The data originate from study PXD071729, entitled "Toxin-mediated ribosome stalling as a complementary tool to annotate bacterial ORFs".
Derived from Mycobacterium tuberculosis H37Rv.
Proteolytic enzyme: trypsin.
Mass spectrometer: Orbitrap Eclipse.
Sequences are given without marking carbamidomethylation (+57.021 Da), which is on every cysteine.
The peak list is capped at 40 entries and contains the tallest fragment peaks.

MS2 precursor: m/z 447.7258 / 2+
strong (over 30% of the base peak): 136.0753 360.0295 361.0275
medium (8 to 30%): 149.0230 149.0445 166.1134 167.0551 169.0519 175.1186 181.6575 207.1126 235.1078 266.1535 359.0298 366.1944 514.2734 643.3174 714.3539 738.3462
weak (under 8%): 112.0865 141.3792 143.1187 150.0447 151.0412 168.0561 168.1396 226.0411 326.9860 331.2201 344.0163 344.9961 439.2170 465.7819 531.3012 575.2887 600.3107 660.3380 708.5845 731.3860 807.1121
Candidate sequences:
1. YAEAERR	99%
Calculated monoisotopic mass: 893.4355 Da
Explained intensity: 40%
Backbone bonds with an ion: 5 of 6
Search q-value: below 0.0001
Species: Mycobacterium tuberculosis
Precursor neutral mass: 893.437 Da
Residues the ladder does not order: A4-E5
Peak labels:
- 112.0865: immonium R-NH3
- 136.0753: immonium Y
- 175.1186: y1
- 207.1126: a2
- 235.1078: b2
- 266.1535: y4(2+)
- 331.2201: y2
- 366.1944: y6(2+)
- 439.2170: p-NH3(2+)
- 514.2734: y4-NH3
- 531.3012: y4
- 643.3174: y5-NH3
- 660.3380: y5
- 714.3539: y6-NH3
- 731.3860: y6